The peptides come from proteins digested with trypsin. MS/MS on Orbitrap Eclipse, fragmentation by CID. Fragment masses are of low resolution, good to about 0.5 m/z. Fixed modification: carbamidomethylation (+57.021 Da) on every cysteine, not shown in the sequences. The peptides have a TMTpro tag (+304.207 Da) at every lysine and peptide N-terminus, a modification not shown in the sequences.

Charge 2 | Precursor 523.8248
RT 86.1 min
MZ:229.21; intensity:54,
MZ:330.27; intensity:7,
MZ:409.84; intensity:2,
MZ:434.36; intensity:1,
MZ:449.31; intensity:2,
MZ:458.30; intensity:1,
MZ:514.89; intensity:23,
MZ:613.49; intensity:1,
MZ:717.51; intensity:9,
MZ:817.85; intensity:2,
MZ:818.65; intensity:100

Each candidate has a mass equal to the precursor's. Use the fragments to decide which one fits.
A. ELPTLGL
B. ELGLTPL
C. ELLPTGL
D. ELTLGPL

Pick B, ELGLTPL.

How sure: probable
Ion assignments: 229.21 [y2], 330.27 [y3], 409.84 [b5 2+], 434.36 [b1], 514.89 [parent-H2O 2+], 613.49 [y6], 717.51 [b4], 818.65 [b5]